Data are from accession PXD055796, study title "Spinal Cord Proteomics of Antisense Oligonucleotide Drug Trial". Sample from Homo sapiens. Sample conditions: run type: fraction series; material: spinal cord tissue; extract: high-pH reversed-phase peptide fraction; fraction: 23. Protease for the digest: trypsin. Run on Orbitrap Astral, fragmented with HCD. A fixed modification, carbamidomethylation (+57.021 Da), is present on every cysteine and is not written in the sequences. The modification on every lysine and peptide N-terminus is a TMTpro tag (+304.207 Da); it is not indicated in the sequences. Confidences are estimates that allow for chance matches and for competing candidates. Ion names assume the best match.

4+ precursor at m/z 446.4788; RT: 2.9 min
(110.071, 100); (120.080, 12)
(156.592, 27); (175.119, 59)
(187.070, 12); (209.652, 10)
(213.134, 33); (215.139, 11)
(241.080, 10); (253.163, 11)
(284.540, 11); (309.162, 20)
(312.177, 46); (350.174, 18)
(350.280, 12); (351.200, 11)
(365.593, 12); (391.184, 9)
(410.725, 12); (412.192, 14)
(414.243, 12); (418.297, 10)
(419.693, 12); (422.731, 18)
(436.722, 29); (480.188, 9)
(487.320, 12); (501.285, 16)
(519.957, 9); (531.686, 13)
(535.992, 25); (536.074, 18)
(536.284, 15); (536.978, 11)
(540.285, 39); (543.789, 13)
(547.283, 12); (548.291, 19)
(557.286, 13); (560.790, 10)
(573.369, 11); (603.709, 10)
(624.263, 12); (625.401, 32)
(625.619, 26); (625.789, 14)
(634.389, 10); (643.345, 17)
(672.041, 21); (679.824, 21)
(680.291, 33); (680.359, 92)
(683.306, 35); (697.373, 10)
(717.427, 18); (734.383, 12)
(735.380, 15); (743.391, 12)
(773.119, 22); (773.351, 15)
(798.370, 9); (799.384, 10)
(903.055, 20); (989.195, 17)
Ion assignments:
y1 +R 175.12
y2 +H 312.18
y2²⁺ 156.59
y3²⁺ +I 213.13
y4 +D 540.29
y6 +EE 798.37
y8³⁺ +HL 350.17
y10²⁺ +SD 625.79
y11²⁺ +D 683.31
b1 +L 418.30
b4 +DSD 735.38
b5²⁺ +H 436.72
b9²⁺ 679.82
Imm-H 110.07
Best candidate: LDSDHLEEDIHR 0.99
PTMs: only the fixed ones
Elemental formula: C69[13C]7H120N20[15N]2O27
Calculated mass: 1781.8869 Da
Precursor error: -0.4 ppm
Explained intensity: 36%
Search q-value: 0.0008
Taxon: Homo sapiens
Order taken from the database: S3-D4